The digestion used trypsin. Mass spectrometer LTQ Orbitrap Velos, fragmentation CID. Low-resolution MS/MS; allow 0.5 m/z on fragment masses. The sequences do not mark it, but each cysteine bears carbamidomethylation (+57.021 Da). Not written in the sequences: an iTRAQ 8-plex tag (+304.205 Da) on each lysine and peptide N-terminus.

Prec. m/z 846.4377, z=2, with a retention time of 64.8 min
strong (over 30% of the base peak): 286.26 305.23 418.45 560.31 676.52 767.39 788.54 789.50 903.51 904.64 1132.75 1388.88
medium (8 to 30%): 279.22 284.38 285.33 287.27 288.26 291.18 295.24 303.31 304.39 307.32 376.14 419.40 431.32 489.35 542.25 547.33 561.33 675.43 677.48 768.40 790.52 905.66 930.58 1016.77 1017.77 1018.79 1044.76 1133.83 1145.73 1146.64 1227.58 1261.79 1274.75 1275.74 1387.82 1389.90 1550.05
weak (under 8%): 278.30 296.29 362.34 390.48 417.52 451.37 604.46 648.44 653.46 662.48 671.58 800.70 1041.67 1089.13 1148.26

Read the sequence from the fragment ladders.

Precursor (2+) at m/z 846.4377: neutral mass 1690.861 Da.

y series (read from the C-terminus; start 19.018, water plus a proton):
y2 303.31: +284.29 = tentatively F + H, or H + M(+15.99), or Q + R, order unknown
y3 431.32: +128.01 = Q
y4 560.31: +128.99 = E
y5 675.43: +115.12 = D
y6 788.54: +113.11 = L/I
y7 903.51: +114.97 = D
y8 1016.77: +113.26 = L/I
y9 1145.73: +128.96 = E
y10 1274.75: +129.02 = E
Step from the final y ion to the whole peptide (MH+): 417.12 = L/I with the terminal +304.21

With a proton (1.007) as the starting point, the b ladder from the N-terminus reads:
b1 418.45: +417.44 = L/I with the terminal +304.21
b2 547.33: +128.88 = E
b3 676.52: +129.19 = E
b5 904.64: +228.12 = tentatively D + L/I, or E + V, or M + P, or N + N, order unknown
b6 1017.77: +113.13 = L/I
b7 1132.75: +114.98 = D
b8 1261.79: +129.04 = E
What is left from the last b ion to MH+ less water: 412.07 = unidentified residues

That gives LEELDLDEQ<gap 284.29>; these steps do not settle the rest. I and L are not distinguished.

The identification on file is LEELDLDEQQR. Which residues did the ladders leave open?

284.29 = QR (calculated 284.160)
Total: 1690.868 Da calculated, 1690.861 Da from the precursor.

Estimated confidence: 99%
Ion assignments:
- 285.33: y2-18
- 286.26: y2-17
- 303.31: y2
- 390.48: a1
- 418.45: b1
- 419.40: b1 isotope
- 431.32: y3
- 547.33: b2
- 560.31: y4
- 561.33: y4 isotope
- 648.44: a3
- 675.43: y5
- 676.52: b3
- 677.48: b3 isotope
- 788.54: y6
- 903.51: y7
- 904.64: b5
- 905.66: b5 isotope
- 1016.77: y8
- 1017.77: b6
- 1018.79: b6 isotope
- 1132.75: b7
- 1133.83: b7 isotope
- 1145.73: y9
- 1146.64: y9 isotope
- 1261.79: b8
- 1274.75: y10
- 1275.74: y10 isotope